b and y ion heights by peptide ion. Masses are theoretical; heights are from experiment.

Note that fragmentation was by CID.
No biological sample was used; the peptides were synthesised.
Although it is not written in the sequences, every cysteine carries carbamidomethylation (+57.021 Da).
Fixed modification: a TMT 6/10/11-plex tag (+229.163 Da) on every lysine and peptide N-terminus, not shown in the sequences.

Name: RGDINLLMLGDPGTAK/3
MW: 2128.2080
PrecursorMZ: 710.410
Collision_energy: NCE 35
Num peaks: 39
279.664 5 b(3)²⁺
351.721 13 y(5)²⁺
376.276 12 y(1)
386.271 2 b(1)
393.227 10 b(5)²⁺
409.234 3 y(6)²⁺
447.313 10 y(2)
449.769 17 b(6)²⁺
494.287 2 y(8)²⁺
506.311 32 b(7)²⁺
548.361 7 y(3)
558.320 8 b(3)
559.807 3 y(9)²⁺
571.831 31 b(8)²⁺
605.382 9 y(4)
616.350 1 y(10)²⁺
628.373 36 b(9)²⁺
656.884 14 b(10)²⁺
671.404 2 b(4)
672.892 2 y(11)²⁺
702.435 100 y(5)
714.398 4 b(11)²⁺
729.913 1 y(12)²⁺
762.924 4 b(12)²⁺
785.447 4 b(5)
786.455 2 y(13)²⁺
791.435 7 b(13)²⁺
817.462 7 y(6)
841.958 5 b(14)²⁺
874.483 17 y(7)
877.477 8 b(15)²⁺
898.531 7 b(6)
987.567 12 y(8)
1011.615 10 b(7)
1118.608 4 y(9)
1142.655 7 b(8)
1255.739 2 b(9)
1312.761 2 b(10)
1427.788 8 b(11)

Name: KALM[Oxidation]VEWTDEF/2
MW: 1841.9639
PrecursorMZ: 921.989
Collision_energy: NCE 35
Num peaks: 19
509.330 5 b(5)²⁺
511.203 1 y(4)
573.852 29 b(6)²⁺
587.428 9 b(1)
658.465 7 b(2)
666.891 16 b(7)²⁺
697.283 6 y(5)
717.415 20 b(8)²⁺
771.549 11 b(3)
774.928 100 b(9)²⁺
826.325 2 y(6)
839.450 86 b(10)²⁺
925.394 1 y(7)
1017.653 8 b(5)
1146.696 16 b(6)
1185.513 1 y(9)
1332.775 5 b(7)
1433.823 1 b(8)
1548.850 1 b(9)

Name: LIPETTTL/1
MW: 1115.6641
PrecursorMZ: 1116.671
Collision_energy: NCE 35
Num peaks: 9
343.254 27 b(1)
456.338 100 b(2)
553.391 1 b(3)
661.340 31 y(6)
682.434 27 b(4)
774.424 14 y(7)
783.481 23 b(5)
884.529 27 b(6)
985.577 32 b(7)

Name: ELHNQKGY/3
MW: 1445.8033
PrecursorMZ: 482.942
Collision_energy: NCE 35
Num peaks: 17
182.081 10 y(1)
239.103 10 y(2)
305.182 54 b(3)²⁺
359.213 49 b(1)
362.203 85 b(4)²⁺
362.713 31 y(4)²⁺
419.735 28 y(5)²⁺
426.232 85 b(5)²⁺
472.297 74 b(2)
488.264 3 y(6)²⁺
544.806 44 y(7)²⁺
596.361 97 y(3)
604.861 5 b(6)²⁺
609.356 100 b(3)
723.399 10 b(4)
724.419 38 y(4)
838.462 28 y(5)

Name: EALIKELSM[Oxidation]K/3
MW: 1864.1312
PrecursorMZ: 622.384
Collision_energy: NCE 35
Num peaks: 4
507.342 20 b(5)²⁺
571.863 100 b(6)²⁺
628.405 40 b(7)²⁺
753.970 40 y(9)²⁺

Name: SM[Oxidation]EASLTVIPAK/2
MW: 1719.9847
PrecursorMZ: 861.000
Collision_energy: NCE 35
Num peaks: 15
376.276 19 y(1)
529.345 7 y(8)²⁺
544.366 100 y(3)
593.280 4 b(3)
657.450 30 y(4)
664.317 4 b(4)
751.349 7 b(5)
756.518 11 y(5)
864.433 4 b(6)
965.481 7 b(7)
970.650 4 y(7)
1057.682 7 y(8)
1064.550 15 b(8)
1128.719 7 y(9)
1177.634 41 b(9)

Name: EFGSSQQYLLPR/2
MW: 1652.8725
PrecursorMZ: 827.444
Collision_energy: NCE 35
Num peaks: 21
272.172 18 y(2)
359.213 56 b(1)
385.256 12 y(3)
498.340 13 y(4)
506.281 27 b(2)
563.303 21 b(3)
650.335 26 b(4)
661.403 20 y(5)
737.367 17 b(5)
789.462 17 y(6)
865.425 19 b(6)
917.520 19 y(7)
993.484 54 b(7)
1004.552 25 y(8)
1091.584 21 y(9)
1148.606 66 y(10)
1156.547 42 b(8)
1269.631 55 b(9)
1295.674 100 y(11)
1382.715 59 b(10)
1479.768 9 b(11)

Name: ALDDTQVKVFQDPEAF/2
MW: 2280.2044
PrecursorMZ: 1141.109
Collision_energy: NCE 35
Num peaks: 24
414.291 1 b(2)
463.219 2 y(4)
529.318 8 b(3)
644.345 12 b(4)
665.393 2 b(8)²⁺
714.927 7 b(9)²⁺
788.461 4 b(10)²⁺
852.490 15 b(11)²⁺
853.373 2 y(7)
873.452 3 b(6)
910.004 100 b(12)²⁺
958.530 1 b(13)²⁺
972.520 4 b(7)
1023.051 16 b(14)²⁺
1058.570 24 b(15)²⁺
1309.699 4 y(9)
1329.778 4 b(8)
1408.767 1 y(10)
1428.846 5 b(9)
1575.915 3 b(10)
1637.874 8 y(12)
1703.973 3 b(11)
1752.901 4 y(13)
1819.000 7 b(12)